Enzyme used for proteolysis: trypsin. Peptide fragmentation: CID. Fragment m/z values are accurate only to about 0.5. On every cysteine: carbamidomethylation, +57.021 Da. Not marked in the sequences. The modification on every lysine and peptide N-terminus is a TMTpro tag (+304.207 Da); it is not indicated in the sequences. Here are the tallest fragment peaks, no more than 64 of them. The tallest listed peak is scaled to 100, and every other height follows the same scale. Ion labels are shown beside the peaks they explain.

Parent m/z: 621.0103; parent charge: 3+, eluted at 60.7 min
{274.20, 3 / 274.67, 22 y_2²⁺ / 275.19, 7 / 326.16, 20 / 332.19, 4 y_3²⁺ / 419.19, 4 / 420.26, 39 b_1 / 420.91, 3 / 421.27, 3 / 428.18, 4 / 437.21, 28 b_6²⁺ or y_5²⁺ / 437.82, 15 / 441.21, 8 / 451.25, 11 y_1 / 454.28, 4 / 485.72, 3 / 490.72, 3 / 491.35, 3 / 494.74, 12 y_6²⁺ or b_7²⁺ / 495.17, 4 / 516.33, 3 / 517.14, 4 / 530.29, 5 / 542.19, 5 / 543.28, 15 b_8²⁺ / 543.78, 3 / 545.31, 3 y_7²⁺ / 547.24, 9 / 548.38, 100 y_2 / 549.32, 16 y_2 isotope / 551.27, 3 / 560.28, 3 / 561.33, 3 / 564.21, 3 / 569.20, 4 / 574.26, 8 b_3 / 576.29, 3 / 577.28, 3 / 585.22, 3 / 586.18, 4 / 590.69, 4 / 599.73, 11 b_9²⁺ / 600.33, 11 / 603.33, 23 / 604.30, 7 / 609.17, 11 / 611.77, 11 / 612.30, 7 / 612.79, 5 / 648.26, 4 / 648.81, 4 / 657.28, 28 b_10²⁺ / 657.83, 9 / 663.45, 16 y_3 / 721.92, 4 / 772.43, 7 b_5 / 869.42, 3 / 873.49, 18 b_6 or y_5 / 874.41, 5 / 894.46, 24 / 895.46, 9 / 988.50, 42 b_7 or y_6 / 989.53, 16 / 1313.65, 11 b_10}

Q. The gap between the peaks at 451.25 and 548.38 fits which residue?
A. Gap: 97.13 | Match: proline (P) | Residue mass: 97.05

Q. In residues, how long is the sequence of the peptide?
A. 12 amino acid residues.

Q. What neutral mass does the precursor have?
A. That works out to 1860.009 Da: (m/z − 1.00728) × 3.

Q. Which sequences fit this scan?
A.
#1 DPGPTTDPLDPK, probability 99%

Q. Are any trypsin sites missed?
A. Zero missed sites.